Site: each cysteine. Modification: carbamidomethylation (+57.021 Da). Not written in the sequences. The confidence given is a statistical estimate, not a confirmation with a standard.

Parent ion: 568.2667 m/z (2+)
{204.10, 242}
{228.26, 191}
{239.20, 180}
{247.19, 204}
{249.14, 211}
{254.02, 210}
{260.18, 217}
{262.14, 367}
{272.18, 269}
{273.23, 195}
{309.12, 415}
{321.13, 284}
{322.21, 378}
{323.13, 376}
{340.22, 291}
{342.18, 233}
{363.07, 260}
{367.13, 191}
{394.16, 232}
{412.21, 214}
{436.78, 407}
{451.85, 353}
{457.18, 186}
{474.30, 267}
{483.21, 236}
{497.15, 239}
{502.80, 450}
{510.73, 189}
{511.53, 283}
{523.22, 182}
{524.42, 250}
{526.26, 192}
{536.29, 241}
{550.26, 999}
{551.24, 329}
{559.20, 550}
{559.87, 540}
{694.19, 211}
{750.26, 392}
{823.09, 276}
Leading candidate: HTEEIYTDK
How sure: highly likely, 95%
Modifications: none; Elemental formula: C49H74N12O19; Theoretical neutral mass: 1134.5193 Da; Observed mass: 1134.519 Da; Residues whose order the peaks leave open: H1-T2, D8-K9
What each peak is:
{204.10, 242} = ?
{228.26, 191} = ?
{239.20, 180} = b2
{247.19, 204} = ?
{249.14, 211} = ?
{254.02, 210} = ?
{260.18, 217} = ?
{262.14, 367} = y2
{272.18, 269} = ?
{273.23, 195} = ?
{309.12, 415} = ?
{321.13, 284} = ?
{322.21, 378} = ?
{323.13, 376} = ?
{340.22, 291} = a3
{342.18, 233} = ?
{363.07, 260} = y3
{367.13, 191} = ?
{394.16, 232} = ?
{412.21, 214} = ?
{436.78, 407} = ?
{451.85, 353} = ?
{457.18, 186} = ?
{474.30, 267} = ?
{483.21, 236} = ?
{497.15, 239} = b4
{502.80, 450} = ?
{510.73, 189} = ?
{511.53, 283} = ?
{523.22, 182} = ?
{524.42, 250} = ?
{526.26, 192} = y4
{536.29, 241} = ?
{550.26, 999} = ?
{551.24, 329} = ?
{559.20, 550} = precursor-H2O²⁺
{559.87, 540} = ?
{694.19, 211} = ?
{750.26, 392} = ?
{823.09, 276} = ?

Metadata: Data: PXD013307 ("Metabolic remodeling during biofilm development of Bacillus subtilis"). Taxon: Bacillus subtilis subsp. subtilis NCIB 3610 = ATCC 6051 = DSM 10. Sample details: strain: NCIB 3610; material: pellicle biofilm cells; time: 28 h. The protease used was trypsin. Fragmented by HCD. Fragment tolerance: 0.5 m/z.